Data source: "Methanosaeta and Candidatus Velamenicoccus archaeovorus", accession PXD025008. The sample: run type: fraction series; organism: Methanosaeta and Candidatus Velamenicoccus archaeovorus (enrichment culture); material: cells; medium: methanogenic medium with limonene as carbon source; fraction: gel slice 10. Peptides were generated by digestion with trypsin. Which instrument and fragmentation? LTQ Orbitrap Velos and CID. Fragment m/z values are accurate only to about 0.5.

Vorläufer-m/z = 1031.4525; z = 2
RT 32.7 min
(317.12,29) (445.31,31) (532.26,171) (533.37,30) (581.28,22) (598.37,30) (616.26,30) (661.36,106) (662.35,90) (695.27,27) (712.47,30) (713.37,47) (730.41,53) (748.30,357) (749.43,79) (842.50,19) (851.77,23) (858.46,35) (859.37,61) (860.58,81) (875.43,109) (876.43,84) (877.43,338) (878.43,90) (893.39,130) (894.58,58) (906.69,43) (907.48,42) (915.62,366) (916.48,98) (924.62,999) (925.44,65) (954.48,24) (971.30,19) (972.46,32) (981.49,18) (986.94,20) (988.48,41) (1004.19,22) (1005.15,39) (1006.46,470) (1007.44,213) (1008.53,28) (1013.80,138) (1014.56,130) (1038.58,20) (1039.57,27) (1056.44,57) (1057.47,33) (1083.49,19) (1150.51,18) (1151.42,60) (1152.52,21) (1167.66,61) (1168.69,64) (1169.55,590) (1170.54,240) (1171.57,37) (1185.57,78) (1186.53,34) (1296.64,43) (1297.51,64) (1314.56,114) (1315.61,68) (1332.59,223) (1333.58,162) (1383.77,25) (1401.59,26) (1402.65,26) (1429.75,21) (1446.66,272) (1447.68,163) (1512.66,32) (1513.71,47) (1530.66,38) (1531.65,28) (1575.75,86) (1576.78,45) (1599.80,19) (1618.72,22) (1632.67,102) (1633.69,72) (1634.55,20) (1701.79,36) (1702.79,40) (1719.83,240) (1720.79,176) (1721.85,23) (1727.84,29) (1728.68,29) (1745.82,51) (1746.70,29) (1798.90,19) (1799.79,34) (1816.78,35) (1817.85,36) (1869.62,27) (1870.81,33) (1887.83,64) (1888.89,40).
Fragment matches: y3 = 317.12; y4 = 445.31; y5 = 532.26; y5 isotope = 533.37; b6-18 = 598.37; b6 = 616.26; y6 = 661.36; b7-18 = 712.47; b7-17 = 713.37; y7 = 748.30; y7 isotope = 749.43; y8-18 = 859.37; y15^2+ = 860.58; b8-18 = 875.43; y8 = 877.43; y8 isotope = 878.43; b8 = 893.39; b8 isotope = 894.58; y16-18^2+ = 915.62; y16^2+ = 924.62; y9-18 = 988.48; y9 = 1006.46; y9 isotope = 1007.44; b9-17 = 1039.57; b9 = 1056.44; b9 isotope = 1057.47; y10-18 = 1151.42; b10-18 = 1167.66; y10 = 1169.55; y10 isotope = 1170.54; b10 = 1185.57; b10 isotope = 1186.53; b11-18 = 1296.64; b11-17 = 1297.51; b11 = 1314.56; y11 = 1332.59; y11 isotope = 1333.58; b12 = 1401.59; b12 isotope = 1402.65; y12 = 1446.66; y12 isotope = 1447.68; b13-18 = 1512.66; b13-17 = 1513.71; b13 = 1530.66; b13 isotope = 1531.65; y13 = 1575.75; y13 isotope = 1576.78; y14 = 1632.67; y14 isotope = 1633.69; y15-18 = 1701.79; y15 = 1719.83; y15 isotope = 1720.79; b15-18 = 1727.84; b15 = 1745.82; b15 isotope = 1746.70; b16-17 = 1799.79; b16 = 1816.78; b16 isotope = 1817.85; b17-17 = 1870.81; b17 = 1887.83; b17 isotope = 1888.89
Top candidate: TIQSGENYYEESESQAAR
Est. probability: 99%
PTMs: none
Molecular formula: C85H128N24O36
Theoretical neutral mass: 2060.8923 Da
Error: -0.9 ppm
Intensity explained: 83%
Neutral mass: 2060.890 Da
Order not fixed by the main ion series: T1-I2